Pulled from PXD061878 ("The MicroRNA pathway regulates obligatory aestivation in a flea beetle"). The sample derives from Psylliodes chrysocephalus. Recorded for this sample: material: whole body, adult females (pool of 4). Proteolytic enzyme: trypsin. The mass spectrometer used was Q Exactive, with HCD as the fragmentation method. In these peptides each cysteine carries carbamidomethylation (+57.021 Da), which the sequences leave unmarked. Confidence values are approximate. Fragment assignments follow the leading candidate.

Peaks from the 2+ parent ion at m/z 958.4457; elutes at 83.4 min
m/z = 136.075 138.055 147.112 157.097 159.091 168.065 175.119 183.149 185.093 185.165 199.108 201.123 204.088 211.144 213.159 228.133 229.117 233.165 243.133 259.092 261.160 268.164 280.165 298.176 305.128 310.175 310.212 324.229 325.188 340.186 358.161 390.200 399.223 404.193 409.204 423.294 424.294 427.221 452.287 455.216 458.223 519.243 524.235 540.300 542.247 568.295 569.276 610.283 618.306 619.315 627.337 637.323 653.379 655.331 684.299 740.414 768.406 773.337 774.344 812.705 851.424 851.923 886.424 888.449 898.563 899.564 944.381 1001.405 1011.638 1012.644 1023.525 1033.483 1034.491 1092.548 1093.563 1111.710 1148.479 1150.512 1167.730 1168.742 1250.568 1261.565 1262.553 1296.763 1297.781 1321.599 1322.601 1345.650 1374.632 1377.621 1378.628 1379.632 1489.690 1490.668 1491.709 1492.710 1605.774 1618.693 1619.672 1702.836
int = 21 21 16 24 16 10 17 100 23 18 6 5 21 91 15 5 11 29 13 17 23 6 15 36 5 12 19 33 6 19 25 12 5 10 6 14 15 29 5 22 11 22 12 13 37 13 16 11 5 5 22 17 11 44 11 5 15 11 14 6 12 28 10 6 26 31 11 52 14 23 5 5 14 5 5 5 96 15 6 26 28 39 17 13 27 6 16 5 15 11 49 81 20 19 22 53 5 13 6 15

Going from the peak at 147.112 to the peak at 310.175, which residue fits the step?
Observed 163.063, residue mass 163.063, matched to tyrosine (Y).

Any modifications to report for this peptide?
No, there is none to report.

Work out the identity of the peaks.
[(147.112, "y1"), (310.175, "y2"), (569.276, "y4"), (684.299, "y5"), (944.381, "y7"), (1001.405, "y8"), (1148.479, "y9"), (1261.565, "y10"), (1374.632, "y11"), (1489.690, "y12"), (1618.693, "y13"), (185.093, "b2"), (298.176, "b3"), (427.221, "b4"), (542.247, "b5"), (655.331, "b6"), (768.406, "b7"), (280.165, "b3-18"), (409.204, "b4-18"), (524.235, "b5-18"), (637.323, "b6-18"), (157.097, "a2"), (399.223, "a4"), (627.337, "a6"), (740.414, "a7"), (340.186, "PLE internal"), (358.161, "LED internal"), (455.216, "PLED internal"), (568.295, "PLEDL internal"), (136.075, "imm(Y)")]

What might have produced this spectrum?
SPLEDLIFGMEDCVYK
How sure: very high, 99%
Probable co-eluting peptide: VLPILGATDFLYACGFR [z=2] - y1 175.119, b2 213.159, b3 310.212, b4 423.294, y6 773.337, y7 886.424, y12 1377.621